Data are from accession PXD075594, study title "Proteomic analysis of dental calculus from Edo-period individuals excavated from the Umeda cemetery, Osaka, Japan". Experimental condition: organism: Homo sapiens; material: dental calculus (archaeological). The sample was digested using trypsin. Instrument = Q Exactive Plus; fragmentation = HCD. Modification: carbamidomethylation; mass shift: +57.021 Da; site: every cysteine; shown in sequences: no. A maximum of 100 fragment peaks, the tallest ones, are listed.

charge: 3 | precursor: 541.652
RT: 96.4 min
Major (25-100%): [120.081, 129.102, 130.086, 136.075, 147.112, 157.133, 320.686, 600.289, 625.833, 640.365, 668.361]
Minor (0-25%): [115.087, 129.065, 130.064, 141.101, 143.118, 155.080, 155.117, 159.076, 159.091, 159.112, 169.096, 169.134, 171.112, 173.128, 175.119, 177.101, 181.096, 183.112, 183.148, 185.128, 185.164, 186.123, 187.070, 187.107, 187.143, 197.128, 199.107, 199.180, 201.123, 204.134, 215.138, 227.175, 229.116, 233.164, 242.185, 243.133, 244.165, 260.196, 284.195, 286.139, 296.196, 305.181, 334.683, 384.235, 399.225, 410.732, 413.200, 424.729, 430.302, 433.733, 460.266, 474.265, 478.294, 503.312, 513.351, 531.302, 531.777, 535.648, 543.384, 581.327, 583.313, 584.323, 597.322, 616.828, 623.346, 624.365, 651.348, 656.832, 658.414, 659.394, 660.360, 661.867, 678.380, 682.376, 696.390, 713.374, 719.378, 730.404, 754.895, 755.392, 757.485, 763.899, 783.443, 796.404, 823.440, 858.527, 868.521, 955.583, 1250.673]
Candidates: unknown
Measured neutral mass: 1621.934 Da